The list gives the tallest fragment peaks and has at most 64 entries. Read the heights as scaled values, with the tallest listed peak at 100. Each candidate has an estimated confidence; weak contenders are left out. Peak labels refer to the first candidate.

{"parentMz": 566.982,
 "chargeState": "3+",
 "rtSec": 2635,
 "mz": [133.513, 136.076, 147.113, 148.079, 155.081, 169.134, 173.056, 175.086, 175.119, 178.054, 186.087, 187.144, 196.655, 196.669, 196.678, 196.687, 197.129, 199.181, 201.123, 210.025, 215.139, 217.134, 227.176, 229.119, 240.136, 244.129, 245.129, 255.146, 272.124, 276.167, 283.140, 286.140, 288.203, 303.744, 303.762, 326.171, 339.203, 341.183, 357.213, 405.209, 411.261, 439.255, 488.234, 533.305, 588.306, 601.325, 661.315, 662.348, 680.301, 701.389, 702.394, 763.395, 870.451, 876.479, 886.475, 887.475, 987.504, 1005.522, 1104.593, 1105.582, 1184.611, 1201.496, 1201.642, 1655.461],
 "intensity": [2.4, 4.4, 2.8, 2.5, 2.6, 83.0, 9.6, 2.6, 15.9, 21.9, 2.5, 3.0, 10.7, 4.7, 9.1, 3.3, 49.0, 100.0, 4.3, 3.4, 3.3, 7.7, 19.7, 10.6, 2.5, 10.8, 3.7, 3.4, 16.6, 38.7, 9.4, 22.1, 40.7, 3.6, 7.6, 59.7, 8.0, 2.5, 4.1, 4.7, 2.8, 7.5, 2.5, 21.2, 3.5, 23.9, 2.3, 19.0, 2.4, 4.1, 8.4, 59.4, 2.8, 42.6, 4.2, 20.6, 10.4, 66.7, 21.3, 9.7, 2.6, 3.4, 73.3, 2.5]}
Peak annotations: y1 +R (175.119); y2 +T (276.167); y3 +E (405.209); y4 +K (533.305); y5 +E (662.348); y6 +T (763.395); y7 +I (876.479); y8 +E (1005.522); y9 +V (1104.593); y10 +P (1201.642); y10²⁺ (601.325); b2 +II (227.176); y8-H2O (987.504); y10-NH3 (1184.611); a2 (199.181); internal VP-CO (169.134); internal DG (173.056); internal IT-CO (187.144); internal VP (197.129); internal ID-CO (201.123); internal IT (215.139); internal ID (229.119); internal DGV (272.124); internal IDG (286.140); internal PVE (326.171); internal PVEI (439.255); internal TEKE (488.234)
Best candidate: IIDGVPVEITEKETR, probability 99%
Elemental formula: C74H127N19O26; Share of listed intensity explained: 76%; Protein match: Periostin (POSTN, F6Y0G5)

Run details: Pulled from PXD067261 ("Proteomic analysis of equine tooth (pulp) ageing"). Species of origin: Equus caballus. Conditions of this sample: material: dental pulp of cheek tooth; extract: guanidine hydrochloride extract. enzyme=trypsin. Instrument of acquisition: Q Exactive HF.